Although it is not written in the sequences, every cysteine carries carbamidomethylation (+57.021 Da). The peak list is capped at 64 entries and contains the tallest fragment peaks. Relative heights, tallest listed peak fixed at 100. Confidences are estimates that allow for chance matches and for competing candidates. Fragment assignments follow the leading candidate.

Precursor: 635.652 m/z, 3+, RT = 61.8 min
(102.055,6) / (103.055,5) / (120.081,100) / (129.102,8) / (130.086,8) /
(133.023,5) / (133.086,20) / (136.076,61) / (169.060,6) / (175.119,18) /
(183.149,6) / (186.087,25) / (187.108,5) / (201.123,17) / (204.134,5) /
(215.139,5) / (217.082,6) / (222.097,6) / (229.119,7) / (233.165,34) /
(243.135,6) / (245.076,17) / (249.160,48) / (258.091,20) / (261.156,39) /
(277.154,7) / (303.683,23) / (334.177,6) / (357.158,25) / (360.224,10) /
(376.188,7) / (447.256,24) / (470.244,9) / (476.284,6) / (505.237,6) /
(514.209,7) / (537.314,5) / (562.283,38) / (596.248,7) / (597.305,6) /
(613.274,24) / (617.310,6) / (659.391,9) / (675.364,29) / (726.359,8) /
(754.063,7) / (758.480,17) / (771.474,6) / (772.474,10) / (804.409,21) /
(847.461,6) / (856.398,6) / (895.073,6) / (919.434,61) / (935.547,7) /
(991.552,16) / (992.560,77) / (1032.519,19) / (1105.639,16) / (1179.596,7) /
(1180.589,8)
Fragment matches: y2 = 204.13; y3 = 261.16; y4 = 360.22; y5 = 447.26; y6 = 562.28; y7 = 675.36; y8 = 804.41; y9 = 919.43; y10 = 1032.52; y11 = 1179.60; b2 = 186.09; b5 = 514.21; b6 = 613.27; b7 = 726.36; y1-H2O = 129.10; y1-NH3 = 130.09; y2-NH3 = 187.11; b2-NH3 = 169.06; b6-NH3 = 596.25; b8-NH3 = 856.40; internal ID-CO = 201.12; internal EL-CO = 215.14; internal DE-CO = 217.08; internal ID = 229.12; internal EL = 243.14; internal DE = 245.08; internal PC = 258.09; internal PCV = 357.16; internal FID = 376.19; internal PCVI = 470.24; internal PCVIF = 617.31; immonium E = 102.06; immonium F = 120.08
Likeliest peptide: ANAPCVIFIDELDSVGGK
Chance of being right: 0.99
PTMs: only the fixed ones
Chemical formula: C83H133N21O28S
Intensity explained: 57%
Backbone bonds with an ion: 13 of 17
Residues whose order the peaks leave open: A1-N2, A3-C5, G17-K18

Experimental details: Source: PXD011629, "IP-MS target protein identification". Sample details: material: SDS-PAGE gel band of immunoprecipitate; treatment: immunoprecipitation with monoclonal antibody; extract: antibody pull-down, in-gel digest. Proteolysis: trypsin. Tandem mass spectra were obtained by HCD.